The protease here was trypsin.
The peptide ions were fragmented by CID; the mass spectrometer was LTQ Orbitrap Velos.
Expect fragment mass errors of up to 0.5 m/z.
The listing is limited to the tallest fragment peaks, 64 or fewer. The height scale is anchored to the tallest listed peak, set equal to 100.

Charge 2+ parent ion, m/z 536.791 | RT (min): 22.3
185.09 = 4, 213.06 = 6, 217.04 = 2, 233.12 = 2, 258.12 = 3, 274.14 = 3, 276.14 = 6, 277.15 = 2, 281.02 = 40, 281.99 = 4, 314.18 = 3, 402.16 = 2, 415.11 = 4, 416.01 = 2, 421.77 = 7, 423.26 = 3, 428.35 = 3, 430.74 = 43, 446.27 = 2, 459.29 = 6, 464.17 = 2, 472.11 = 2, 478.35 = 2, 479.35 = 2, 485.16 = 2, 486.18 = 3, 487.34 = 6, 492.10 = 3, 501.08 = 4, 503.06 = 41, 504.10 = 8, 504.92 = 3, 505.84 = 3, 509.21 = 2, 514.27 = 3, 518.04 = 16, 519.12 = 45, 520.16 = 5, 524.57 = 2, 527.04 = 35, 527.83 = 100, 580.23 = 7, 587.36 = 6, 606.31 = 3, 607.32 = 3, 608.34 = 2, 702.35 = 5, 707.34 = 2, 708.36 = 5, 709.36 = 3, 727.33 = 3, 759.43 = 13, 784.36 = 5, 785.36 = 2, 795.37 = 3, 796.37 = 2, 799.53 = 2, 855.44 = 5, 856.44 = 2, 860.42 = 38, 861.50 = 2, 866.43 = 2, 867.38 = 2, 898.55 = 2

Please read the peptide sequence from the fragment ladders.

Precursor (2+) at m/z 536.791: neutral mass 1071.567 Da.

We read the y series from the C-terminus, starting from water plus a proton (19.018):
y2 274.14: +255.12 = possibly R + V
y3 402.16: +128.02 = K/Q
y4 459.29: +57.13 = G
y5 587.36: +128.07 = K/Q
y6 702.35: +114.99 = D
y7 759.43: +57.08 = G
y8 860.42: +100.99 = T
How far from the last y ion to MH+? 212.15 = possibly D + P, or L/I + V

b ladder from the N-terminus, baseline proton = 1.007:
b? 314.18: +313.17 = a gap (residues unknown)
b? 486.18: +172.00 = possibly A + T, or D + G
b? 898.55: +412.37 = a gap (residues unknown)
Last b -> MH+ - H2O (whole peptide): 156.01 = R

Across the two ladders, b 898.55 to the complement of y 274.14: 99.11 = V

Together the steps give <gap 212.15>TGD(K/Q)G(K/Q)VR, with each open stretch written as its mass.

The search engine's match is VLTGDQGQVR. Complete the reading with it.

The gap of 212.15 is VL, calculated 212.152.
The peptide's calculated mass is 1071.567 Da.

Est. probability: 0.99
Matched peaks: y2 at 274.14 | y3 at 402.16 | y4 at 459.29 | y5 at 587.36 | y6 at 702.35 | y7 at 759.43 | y8 at 860.42 | y8++ at 430.74 | b3 at 314.18 | b5 at 486.18 | b9 at 898.55 | a2 at 185.09 | precursor-H2O++ at 527.83 | y8 isotope at 861.50